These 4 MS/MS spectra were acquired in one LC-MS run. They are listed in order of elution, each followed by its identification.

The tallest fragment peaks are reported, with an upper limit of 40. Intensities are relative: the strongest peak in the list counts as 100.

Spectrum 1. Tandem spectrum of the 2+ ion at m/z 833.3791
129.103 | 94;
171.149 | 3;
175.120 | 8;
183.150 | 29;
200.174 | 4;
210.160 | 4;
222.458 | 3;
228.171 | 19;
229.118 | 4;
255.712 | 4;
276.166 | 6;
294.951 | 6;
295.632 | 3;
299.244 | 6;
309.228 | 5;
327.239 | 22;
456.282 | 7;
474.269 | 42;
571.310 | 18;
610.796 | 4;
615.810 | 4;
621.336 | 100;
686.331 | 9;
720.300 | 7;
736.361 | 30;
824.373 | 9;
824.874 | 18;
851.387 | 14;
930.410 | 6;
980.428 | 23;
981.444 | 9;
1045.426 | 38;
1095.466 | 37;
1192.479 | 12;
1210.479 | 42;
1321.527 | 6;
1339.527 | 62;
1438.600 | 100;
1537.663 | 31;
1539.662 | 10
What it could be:
#1 KVVEDDEDDFPTTR [probable]
Mods: none | Formula: C70H108N18O29 | Mass error: -5.6 ppm | Measured neutral mass: 1664.744 Da | Residues the ladder does not order: P11-T12
Marked peaks:
129.103 | 94 (?);
171.149 | 3 (?);
175.120 | 8 (y1);
183.150 | 29 (?);
200.174 | 4 (a2);
210.160 | 4 (b2-H2O);
222.458 | 3 (?);
228.171 | 19 (b2);
229.118 | 4 (int(VE));
255.712 | 4 (?);
276.166 | 6 (y2);
294.951 | 6 (?);
295.632 | 3 (?);
299.244 | 6 (a3);
309.228 | 5 (b3-H2O);
327.239 | 22 (b3);
456.282 | 7 (b4);
474.269 | 42 (y4);
571.310 | 18 (b5);
610.796 | 4 (?);
615.810 | 4 (?);
621.336 | 100 (y5);
686.331 | 9 (b6);
720.300 | 7 (?);
736.361 | 30 (y6);
824.373 | 9 (precursor-H2O 2+);
824.874 | 18 (precursor-NH3 2+);
851.387 | 14 (y7);
930.410 | 6 (b8);
980.428 | 23 (y8);
981.444 | 9 (?);
1045.426 | 38 (b9);
1095.466 | 37 (y9);
1192.479 | 12 (b10);
1210.479 | 42 (y10);
1321.527 | 6 (y11-H2O);
1339.527 | 62 (y11);
1438.600 | 100 (y12);
1537.663 | 31 (y13);
1539.662 | 10 (?)

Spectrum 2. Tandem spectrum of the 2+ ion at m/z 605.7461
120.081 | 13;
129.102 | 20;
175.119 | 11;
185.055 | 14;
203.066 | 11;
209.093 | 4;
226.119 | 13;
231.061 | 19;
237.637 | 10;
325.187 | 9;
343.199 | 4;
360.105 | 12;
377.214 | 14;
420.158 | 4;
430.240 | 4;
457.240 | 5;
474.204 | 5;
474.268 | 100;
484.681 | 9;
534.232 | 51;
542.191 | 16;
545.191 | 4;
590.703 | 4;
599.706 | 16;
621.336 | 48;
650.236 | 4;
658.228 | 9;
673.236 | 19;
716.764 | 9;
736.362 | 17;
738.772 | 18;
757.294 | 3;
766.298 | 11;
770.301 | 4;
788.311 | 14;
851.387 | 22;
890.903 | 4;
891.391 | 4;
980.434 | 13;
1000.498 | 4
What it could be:
#1 DDEDDFPTTR [secure]
Mods: none | Formula: C49H71N13O23 | Mass error: -0.8 ppm | Measured neutral mass: 1209.478 Da | Residues the ladder does not order: none
Marked peaks:
120.081 | 13 (imm F);
129.102 | 20 (?);
175.119 | 11 (y1);
185.055 | 14 (?);
203.066 | 11 (a2);
209.093 | 4 (?);
226.119 | 13 (?);
231.061 | 19 (b2);
237.637 | 10 (?);
325.187 | 9 (?);
343.199 | 4 (?);
360.105 | 12 (b3);
377.214 | 14 (y3);
420.158 | 4 (?);
430.240 | 4 (?);
457.240 | 5 (y4-NH3);
474.204 | 5 (?);
474.268 | 100 (y4);
484.681 | 9 (?);
534.232 | 51 (?);
542.191 | 16 (?);
545.191 | 4 (?);
590.703 | 4 (?);
599.706 | 16 (?);
621.336 | 48 (y5);
650.236 | 4 (?);
658.228 | 9 (?);
673.236 | 19 (?);
716.764 | 9 (?);
736.362 | 17 (y6);
738.772 | 18 (?);
757.294 | 3 (?);
766.298 | 11 (?);
770.301 | 4 (?);
788.311 | 14 (?);
851.387 | 22 (y7);
890.903 | 4 (?);
891.391 | 4 (?);
980.434 | 13 (y8);
1000.498 | 4 (?)

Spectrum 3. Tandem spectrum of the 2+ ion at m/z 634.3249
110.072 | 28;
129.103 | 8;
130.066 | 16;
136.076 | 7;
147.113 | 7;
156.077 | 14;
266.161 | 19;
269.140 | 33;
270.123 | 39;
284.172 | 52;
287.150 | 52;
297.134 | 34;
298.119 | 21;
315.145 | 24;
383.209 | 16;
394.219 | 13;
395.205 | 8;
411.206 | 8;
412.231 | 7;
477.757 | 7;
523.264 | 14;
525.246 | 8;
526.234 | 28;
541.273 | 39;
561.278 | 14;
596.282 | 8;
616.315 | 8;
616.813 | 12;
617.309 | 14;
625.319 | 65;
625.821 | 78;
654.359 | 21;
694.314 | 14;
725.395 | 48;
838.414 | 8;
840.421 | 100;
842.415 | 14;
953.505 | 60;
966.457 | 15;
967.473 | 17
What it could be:
#1 QWIDAIEQHK [secure]
Mods: none | Formula: C57H86N16O17 | Mass error: -0.3 ppm | Measured neutral mass: 1266.635 Da | Residues the ladder does not order: Q1-W2
Marked peaks:
110.072 | 28 (imm H);
129.103 | 8 (y1-H2O);
130.066 | 16 (?);
136.076 | 7 (?);
147.113 | 7 (y1);
156.077 | 14 (?);
266.161 | 19 (y2-H2O);
269.140 | 33 (?);
270.123 | 39 (?);
284.172 | 52 (y2);
287.150 | 52 (a2);
297.134 | 34 (b2-H2O);
298.119 | 21 (b2-NH3);
315.145 | 24 (b2);
383.209 | 16 (?);
394.219 | 13 (y3-H2O);
395.205 | 8 (y3-NH3);
411.206 | 8 (b3-NH3);
412.231 | 7 (y3);
477.757 | 7 (?);
523.264 | 14 (y4-H2O);
525.246 | 8 (b4-H2O);
526.234 | 28 (b4-NH3);
541.273 | 39 (y4);
561.278 | 14 (b9 2+);
596.282 | 8 (b5-H2O);
616.315 | 8 (?);
616.813 | 12 (?);
617.309 | 14 (?);
625.319 | 65 (precursor-H2O 2+);
625.821 | 78 (precursor-H2O 2+ iso1);
654.359 | 21 (y5);
694.314 | 14 (?);
725.395 | 48 (y6);
838.414 | 8 (b7-H2O);
840.421 | 100 (y7);
842.415 | 14 (?);
953.505 | 60 (y8);
966.457 | 15 (?);
967.473 | 17 (?)

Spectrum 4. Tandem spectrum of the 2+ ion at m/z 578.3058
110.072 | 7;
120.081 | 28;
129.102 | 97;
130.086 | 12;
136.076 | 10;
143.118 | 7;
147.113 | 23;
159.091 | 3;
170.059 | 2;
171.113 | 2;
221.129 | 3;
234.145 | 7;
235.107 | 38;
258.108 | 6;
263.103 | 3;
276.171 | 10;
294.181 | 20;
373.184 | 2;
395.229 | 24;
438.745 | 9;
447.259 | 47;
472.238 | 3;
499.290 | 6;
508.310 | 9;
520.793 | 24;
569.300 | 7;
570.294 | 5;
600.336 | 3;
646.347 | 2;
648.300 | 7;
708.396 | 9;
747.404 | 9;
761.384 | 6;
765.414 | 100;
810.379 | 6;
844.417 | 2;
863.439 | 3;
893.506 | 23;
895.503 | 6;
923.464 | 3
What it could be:
#1 DFKGEAITFK [secure]
Mods: none | Formula: C54H82N12O16 | Mass error: -0.1 ppm | Measured neutral mass: 1154.597 Da | Residues the ladder does not order: E5-A6
Marked peaks:
110.072 | 7 (?);
120.081 | 28 (imm F);
129.102 | 97 (y1-H2O);
130.086 | 12 (y1-NH3);
136.076 | 10 (?);
143.118 | 7 (?);
147.113 | 23 (y1);
159.091 | 3 (?);
170.059 | 2 (?);
171.113 | 2 (?);
221.129 | 3 (?);
234.145 | 7 (?);
235.107 | 38 (a2);
258.108 | 6 (int(GEA));
263.103 | 3 (b2);
276.171 | 10 (y2-H2O);
294.181 | 20 (y2);
373.184 | 2 (b3-H2O);
395.229 | 24 (y3);
438.745 | 9 (y8-NH3 2+);
447.259 | 47 (y8 2+);
472.238 | 3 (?);
499.290 | 6 (?);
508.310 | 9 (y4);
520.793 | 24 (y9 2+);
569.300 | 7 (precursor-H2O 2+);
570.294 | 5 (?);
600.336 | 3 (?);
646.347 | 2 (?);
648.300 | 7 (b6);
708.396 | 9 (y6);
747.404 | 9 (y7-H2O);
761.384 | 6 (b7);
765.414 | 100 (y7);
810.379 | 6 (?);
844.417 | 2 (b8-H2O);
863.439 | 3 (?);
893.506 | 23 (y8);
895.503 | 6 (?);
923.464 | 3 (?)

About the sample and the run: Sample origin: Homo sapiens. Acquired with HCD fragmentation.